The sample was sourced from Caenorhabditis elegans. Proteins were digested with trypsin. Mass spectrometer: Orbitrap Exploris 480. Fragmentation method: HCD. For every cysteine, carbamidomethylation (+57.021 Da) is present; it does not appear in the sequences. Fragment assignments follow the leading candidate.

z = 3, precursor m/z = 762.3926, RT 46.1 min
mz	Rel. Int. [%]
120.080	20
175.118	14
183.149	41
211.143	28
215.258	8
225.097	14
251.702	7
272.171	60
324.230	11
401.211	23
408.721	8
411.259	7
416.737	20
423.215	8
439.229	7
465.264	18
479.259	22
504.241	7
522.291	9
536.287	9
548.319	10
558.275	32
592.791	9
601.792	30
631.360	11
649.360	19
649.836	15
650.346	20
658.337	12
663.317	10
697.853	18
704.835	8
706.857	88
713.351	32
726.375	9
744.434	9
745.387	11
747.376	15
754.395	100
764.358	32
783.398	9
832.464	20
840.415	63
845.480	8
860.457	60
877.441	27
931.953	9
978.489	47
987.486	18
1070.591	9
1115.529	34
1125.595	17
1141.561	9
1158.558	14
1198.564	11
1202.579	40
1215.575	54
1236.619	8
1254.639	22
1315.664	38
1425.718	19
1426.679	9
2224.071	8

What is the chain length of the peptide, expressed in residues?
A total of 21 residues.

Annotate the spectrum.
175.118 y1 +R; 726.375 y6; 783.398 y7 +G; 840.415 y8 +G; 987.486 y9 +F; 1158.558 y11 +GN; 1215.575 y12 +G; 1425.718 y14 +PI; 713.351 y14^2; 747.376 b6; 860.457 b7 +L; 479.259 b8^2 +P; 1070.591 b9 +I; 649.836 b12^2 +GGN; 1198.564 y12-NH3; 704.835 y14-NH3^2; 832.464 a7; 439.229 internal-PIGGN; 120.080 imm. F

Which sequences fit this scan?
{"RKDEAFLPIGGNFGGSTSYLR": "99%"}

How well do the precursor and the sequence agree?
The theoretical value, m/z 762.3940, yields a relative error of -1.8 ppm.

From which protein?
Disks large homolog 1 (dlg-1, G5ECY0), residues 288 to 308.